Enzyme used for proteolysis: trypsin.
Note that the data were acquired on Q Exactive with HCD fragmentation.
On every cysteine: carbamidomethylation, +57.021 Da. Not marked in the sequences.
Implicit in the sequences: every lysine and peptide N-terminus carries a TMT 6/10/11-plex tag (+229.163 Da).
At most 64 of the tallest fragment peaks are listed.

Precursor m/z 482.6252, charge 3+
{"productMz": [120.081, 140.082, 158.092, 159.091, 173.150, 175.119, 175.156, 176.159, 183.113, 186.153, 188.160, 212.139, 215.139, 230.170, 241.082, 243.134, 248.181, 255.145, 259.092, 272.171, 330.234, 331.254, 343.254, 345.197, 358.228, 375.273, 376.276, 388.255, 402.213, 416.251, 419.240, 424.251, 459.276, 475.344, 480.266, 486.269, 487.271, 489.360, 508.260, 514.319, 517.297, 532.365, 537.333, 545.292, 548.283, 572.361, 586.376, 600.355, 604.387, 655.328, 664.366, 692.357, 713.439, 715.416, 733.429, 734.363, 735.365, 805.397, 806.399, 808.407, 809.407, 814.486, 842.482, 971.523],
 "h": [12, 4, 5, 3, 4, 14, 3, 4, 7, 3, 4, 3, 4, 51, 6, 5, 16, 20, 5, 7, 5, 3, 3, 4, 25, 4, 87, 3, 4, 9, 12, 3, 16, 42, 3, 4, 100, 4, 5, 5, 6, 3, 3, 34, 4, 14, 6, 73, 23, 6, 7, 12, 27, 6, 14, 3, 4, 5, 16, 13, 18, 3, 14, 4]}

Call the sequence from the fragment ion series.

Charge 3+ and m/z 482.6252 put the neutral mass of the precursor at 1444.854 Da.

The y ladder begins at 19.018 (water plus a proton) and is read from the C-terminus:
y1 376.276: +357.258 = K(+229.16)
y2 475.344: +99.068 = V
y3 604.387: +129.043 = E
y4 733.429: +129.042 = E
MH+ exceeds the last y ion by 712.43, corresponding to an unresolved gap

b series from the N-terminal end, starting value H+ (1.007):
b1 358.228: +357.221 = Q with the terminal +229.16
b2 487.271: +129.043 = E
b3 600.355: +113.084 = L/I
b4 713.439: +113.084 = L/I
b5 842.482: +129.043 = E
b6 971.523: +129.041 = E
Delta (MH+ - H2O - last b): 456.33 = tentatively K(+229.16) + V, order unknown

Match = QELLEEVK, mass (calc.) = 1444.854 Da. Telling L from I takes more than these masses.

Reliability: 0.99
Matched peaks: 487.271 = b2, 376.276 = y1, 600.355 = b3, 230.170 = tag ion, 475.344 = y2, 713.439 = b4, 358.228 = b1, 604.387 = y3, 459.276 = a2, 733.429 = y4, 842.482 = b5, 572.361 = a3, 586.376 = y3-H2O, 715.416 = y4-H2O, 241.082 = internal EE-H2O, 243.134 = internal EL, 330.234 = a1, 259.092 = internal EE, 971.523 = b6, 215.139 = internal EL-CO, 814.486 = a5